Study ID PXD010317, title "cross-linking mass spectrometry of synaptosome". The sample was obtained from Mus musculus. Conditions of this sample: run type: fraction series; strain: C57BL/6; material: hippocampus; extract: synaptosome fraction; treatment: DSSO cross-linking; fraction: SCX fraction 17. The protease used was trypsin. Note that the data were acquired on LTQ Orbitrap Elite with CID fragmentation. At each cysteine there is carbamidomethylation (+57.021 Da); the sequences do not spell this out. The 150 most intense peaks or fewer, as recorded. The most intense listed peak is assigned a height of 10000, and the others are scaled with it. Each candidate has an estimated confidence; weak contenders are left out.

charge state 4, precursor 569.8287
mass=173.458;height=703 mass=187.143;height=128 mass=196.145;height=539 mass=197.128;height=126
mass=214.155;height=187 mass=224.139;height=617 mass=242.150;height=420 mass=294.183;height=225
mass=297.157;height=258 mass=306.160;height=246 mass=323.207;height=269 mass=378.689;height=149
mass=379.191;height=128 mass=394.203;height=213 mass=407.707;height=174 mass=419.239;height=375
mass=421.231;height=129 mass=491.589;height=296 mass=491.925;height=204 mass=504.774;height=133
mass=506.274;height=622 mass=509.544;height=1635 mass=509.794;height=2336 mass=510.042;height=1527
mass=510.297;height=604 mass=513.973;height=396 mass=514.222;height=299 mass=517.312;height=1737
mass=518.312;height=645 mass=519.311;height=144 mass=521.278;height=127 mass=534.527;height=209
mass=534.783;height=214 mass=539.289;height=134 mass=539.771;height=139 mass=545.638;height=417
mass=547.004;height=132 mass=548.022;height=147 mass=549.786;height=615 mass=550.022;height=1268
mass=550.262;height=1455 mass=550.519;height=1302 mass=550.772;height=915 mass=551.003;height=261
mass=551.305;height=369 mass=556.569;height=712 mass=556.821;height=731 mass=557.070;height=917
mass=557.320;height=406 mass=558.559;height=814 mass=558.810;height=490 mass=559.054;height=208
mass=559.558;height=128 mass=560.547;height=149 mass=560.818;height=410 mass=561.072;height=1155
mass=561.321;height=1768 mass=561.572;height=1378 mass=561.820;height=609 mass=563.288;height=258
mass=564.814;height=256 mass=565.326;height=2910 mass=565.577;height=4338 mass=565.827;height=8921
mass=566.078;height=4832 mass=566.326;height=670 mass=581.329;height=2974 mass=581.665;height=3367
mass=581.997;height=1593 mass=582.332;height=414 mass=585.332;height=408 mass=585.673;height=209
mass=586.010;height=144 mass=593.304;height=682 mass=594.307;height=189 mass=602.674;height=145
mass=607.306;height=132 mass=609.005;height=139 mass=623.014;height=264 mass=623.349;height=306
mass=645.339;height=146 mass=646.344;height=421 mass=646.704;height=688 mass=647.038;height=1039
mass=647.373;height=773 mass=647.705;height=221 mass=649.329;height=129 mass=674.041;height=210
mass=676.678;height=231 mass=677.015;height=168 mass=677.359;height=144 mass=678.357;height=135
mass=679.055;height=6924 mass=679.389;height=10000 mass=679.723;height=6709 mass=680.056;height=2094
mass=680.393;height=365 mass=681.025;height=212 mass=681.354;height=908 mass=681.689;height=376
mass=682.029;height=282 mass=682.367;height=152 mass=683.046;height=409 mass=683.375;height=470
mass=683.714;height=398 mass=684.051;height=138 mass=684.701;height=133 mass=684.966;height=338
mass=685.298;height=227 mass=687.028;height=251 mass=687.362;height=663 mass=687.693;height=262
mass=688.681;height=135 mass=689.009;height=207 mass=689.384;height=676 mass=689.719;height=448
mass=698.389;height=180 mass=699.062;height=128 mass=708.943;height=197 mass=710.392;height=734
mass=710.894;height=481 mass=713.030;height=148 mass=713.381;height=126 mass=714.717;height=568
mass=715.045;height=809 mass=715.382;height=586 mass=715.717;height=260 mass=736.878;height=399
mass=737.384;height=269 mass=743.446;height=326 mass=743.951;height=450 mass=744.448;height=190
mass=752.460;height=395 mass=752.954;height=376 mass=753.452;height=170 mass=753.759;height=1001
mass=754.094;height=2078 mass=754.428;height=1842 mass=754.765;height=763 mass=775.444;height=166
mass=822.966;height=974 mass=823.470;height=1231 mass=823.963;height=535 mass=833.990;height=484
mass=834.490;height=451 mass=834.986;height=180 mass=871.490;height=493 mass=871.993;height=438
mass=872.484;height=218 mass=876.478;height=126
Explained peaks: 214.155 (a2+), 224.139 (b2-H2O+), 242.150 (b2+), 294.183 (int PPV), 297.157 (y5++), 306.160 (y2+), 323.207 (int PPK), 378.689 (y6++), 379.191 (y6++ 13C), 419.239 (y3+), 506.274 (y4+), 509.544 (y18++++), 509.794 (y18++++ 13C), 510.042 (y18++++ 13C2), 510.297 (y18++++ 13C3), 517.312 (b5-H2O+), 518.312 (b5-H2O+ 13C), 519.311 (b5-H2O+ 13C2), 565.326 (prec-H2O++++), 565.577 (prec-NH3++++), 565.827 (prec-NH3++++ 13C), 566.078 (prec-NH3++++ 13C2), 566.326 (prec-NH3++++ 13C3), 581.329 (y15+++), 581.665 (y15+++ 13C), 581.997 (y15+++ 13C2), 582.332 (y15+++ 13C3), 593.304 (y5+), 594.307 (y5+ 13C), 646.704 (y17+++), 647.038 (y17+++ 13C), 647.373 (y17+++ 13C2), 647.705 (y17+++ 13C3), 679.055 (y18+++), 679.389 (y18+++ 13C), 679.723 (y18+++ 13C2), 680.056 (y18+++ 13C3), 708.943 (b13-NH3++), 710.392 (y12++), 710.894 (y12++ 13C), 752.460 (b14-NH3++), 822.966 (y14++), 823.470 (y14++ 13C), 833.990 (b15-NH3++), 834.490 (b15-NH3++ 13C), 834.986 (b15-NH3++ 13C2), 871.490 (y15++), 871.993 (y15++ 13C)
Peptide: QLPPVPPKPRPLLSYSSLMR [near certain, 99%]
Modified residues: none | Formula: C105H174N28O26S | Mass error: -0.8 ppm | Matched intensity: 64% | Taxon: Mus musculus | Measured neutral mass: 2275.286 Da